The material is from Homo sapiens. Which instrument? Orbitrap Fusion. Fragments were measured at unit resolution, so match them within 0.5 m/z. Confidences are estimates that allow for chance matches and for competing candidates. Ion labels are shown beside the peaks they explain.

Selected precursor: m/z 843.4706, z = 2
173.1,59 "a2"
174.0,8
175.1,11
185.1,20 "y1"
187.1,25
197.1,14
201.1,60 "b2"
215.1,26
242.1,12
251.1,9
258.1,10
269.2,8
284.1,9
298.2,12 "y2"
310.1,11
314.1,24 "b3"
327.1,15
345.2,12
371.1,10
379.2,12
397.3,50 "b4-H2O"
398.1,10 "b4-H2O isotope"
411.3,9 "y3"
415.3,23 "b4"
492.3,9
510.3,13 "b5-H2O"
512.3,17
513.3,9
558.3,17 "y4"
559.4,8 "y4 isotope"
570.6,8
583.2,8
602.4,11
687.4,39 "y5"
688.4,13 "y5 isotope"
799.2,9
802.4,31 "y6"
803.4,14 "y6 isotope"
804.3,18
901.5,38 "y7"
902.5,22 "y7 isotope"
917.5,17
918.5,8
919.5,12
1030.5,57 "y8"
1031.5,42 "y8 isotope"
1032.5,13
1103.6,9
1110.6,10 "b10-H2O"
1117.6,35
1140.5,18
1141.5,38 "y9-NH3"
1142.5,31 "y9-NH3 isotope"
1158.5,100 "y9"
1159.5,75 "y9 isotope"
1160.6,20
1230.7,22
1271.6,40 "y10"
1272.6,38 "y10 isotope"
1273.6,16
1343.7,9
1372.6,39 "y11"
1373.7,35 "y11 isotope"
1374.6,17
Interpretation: SLLTIQEVDEFLLR[Label:13C(6)15N(4)]
Match probability: 99%
Theoretical neutral mass: 1684.9275 Da; Share of listed intensity explained: 67%; Bonds covered: 12 of 13; Protein: DNA ligase 3 (LIG3, P49916); Protein positions: 370-383; Organism: Homo sapiens; Order not fixed by the main ion series: S1-L2